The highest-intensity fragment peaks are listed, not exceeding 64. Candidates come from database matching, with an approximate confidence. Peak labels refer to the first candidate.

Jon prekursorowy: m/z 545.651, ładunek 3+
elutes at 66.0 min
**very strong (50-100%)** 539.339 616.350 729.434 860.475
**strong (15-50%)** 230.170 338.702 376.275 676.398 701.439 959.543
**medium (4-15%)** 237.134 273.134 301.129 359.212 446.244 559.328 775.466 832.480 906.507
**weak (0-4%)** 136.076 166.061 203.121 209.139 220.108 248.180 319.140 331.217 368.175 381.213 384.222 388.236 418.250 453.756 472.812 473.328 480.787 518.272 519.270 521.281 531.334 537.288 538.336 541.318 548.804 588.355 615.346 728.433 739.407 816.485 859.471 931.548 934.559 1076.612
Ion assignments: y1 +K[+229.1629] 376.275 | y2 +Y 539.339 | y3 +H 676.398 | y3++ 338.702 | y4 +V 775.466 | y4++ 388.236 | y5 +M 906.507 | y5++ 453.756 | y7 +GI 1076.612 | b1 +[+229.1629]-E 359.212 | b2 +S 446.244 | b3 +L 559.328 | b4 +G 616.350 | b5 +I 729.434 | b6 +M 860.475 | b7 +V 959.543 | b8++ +H 548.804 | b3-H2O 541.318 | a1 331.217 | a2 418.250 | a3 531.334 | a4 588.355 | a5 701.439 | a6 832.480 | a7 931.548 | int VH-CO 209.139 | int VH 237.134 | int HY-CO 273.134 | int HY 301.129 | int MVH 368.175 | immonium Y 136.076 | whole tag 230.170
Interpretation: [+229.1629]-ESLGIMVHYK[+229.1629], 99%
Modified residues: a TMT 6/10/11-plex tag on the N-terminus and a TMT 6/10/11-plex tag on K10 | Molecular formula: C69[13C]8H125N15[15N]2O19S | Monoisotopic mass: 1633.9267 Da | Bond coverage: 9 of 9 | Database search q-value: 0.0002 | Observed mass: 1633.931 Da

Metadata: Sample source (organism): Drosophila melanogaster. Sample conditions: run type: fraction series; strain: w1118; material: thorax (skeletal muscle), male; mixed conditions: age 1 week and 8 weeks; fraction: 1. Protease for the digest: trypsin. Data were collected with HCD fragmentation on Orbitrap Fusion.